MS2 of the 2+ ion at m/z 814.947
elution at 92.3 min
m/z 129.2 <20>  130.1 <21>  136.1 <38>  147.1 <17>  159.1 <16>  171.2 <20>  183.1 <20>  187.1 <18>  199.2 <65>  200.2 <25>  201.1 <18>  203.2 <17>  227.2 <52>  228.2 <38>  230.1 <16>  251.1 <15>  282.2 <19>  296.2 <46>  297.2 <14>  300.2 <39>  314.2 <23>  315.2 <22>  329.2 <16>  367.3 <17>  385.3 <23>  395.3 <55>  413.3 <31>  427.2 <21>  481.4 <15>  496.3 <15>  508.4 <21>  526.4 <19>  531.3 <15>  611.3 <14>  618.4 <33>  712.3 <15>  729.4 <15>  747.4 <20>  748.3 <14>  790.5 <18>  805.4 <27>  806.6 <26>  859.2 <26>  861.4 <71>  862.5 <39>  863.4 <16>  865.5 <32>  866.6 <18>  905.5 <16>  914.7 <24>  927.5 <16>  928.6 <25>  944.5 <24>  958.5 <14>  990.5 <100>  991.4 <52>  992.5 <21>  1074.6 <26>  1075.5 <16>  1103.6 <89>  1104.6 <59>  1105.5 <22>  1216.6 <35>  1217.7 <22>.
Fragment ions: y5 at 531.3 | y6 at 618.4 | y7 at 747.4 | y8 at 861.4 | y9 at 990.5 | y10 at 1103.6 | y11 at 1216.6 | b2 at 227.2 | b3 at 314.2 | b4 at 413.3 | b5 at 526.4 | b3-H2O at 296.2 | b4-H2O at 395.3 | b5-H2O at 508.4 | b8-NH3 at 865.5 | a2 at 199.2 | a4 or y3-H2O at 385.3 | y8 iso1 at 862.5 | b8-NH3 iso1 at 866.6 | y9 iso1 at 991.4 | y10 iso1 at 1104.6 | y11 iso1 at 1217.7
Peptide call: ILSVLLENESGALS[Formyl]R, leaning

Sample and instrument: enzyme=trypsin. Recorded with HCD fragmentation (instrument: Orbitrap Fusion). Fragment tolerance: 0.5 m/z.